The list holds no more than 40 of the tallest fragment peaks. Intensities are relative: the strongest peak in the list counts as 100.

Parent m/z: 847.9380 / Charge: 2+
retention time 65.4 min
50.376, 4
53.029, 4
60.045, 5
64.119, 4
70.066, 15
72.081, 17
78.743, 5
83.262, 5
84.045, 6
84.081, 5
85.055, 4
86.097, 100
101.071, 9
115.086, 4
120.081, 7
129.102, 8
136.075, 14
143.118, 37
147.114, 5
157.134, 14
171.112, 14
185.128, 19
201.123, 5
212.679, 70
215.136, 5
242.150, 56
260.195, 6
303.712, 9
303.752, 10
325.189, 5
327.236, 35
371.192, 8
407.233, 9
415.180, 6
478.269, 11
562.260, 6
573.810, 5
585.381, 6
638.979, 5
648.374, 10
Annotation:
84.05 immonium E-H2O
84.08 immonium K-NH3
86.10 immonium L/I
129.10 y1-H2O+
136.08 immonium Y
143.12 GI-CO internal
147.11 y1+
157.13 a2+
171.11 GI internal
185.13 b2+
242.15 b3+
260.20 y2+
371.19 AGIE internal
407.23 y3+
415.18 GIED internal
478.27 y4+
648.37 y6+
Top candidate: IAGIEDLDGYGLAM[Oxidation]LK (prob. 0.90)
Formula: C75H123N17O25S
Monoisotopic mass: 1693.8597 Da
Precursor mass error: +1.0 ppm
Explained intensity: 57%
Bond coverage: 7 of 15
Neutral mass: 1693.861 Da

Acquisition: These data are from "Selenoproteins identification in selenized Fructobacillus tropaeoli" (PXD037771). Sample source (organism): Fructobacillus tropaeoli. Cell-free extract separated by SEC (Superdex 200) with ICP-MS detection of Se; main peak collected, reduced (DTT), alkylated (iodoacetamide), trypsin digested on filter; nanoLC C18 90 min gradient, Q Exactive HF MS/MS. Sample conditions: strain: CRL 2034; material: cell-free extract; medium: MRSf; time: 24 h growth; extract: size-exclusion chromatography selenium peak fraction, trypsin digest. Protease for the digest: trypsin. MS instrument: Q Exactive HF | fragmentation: HCD.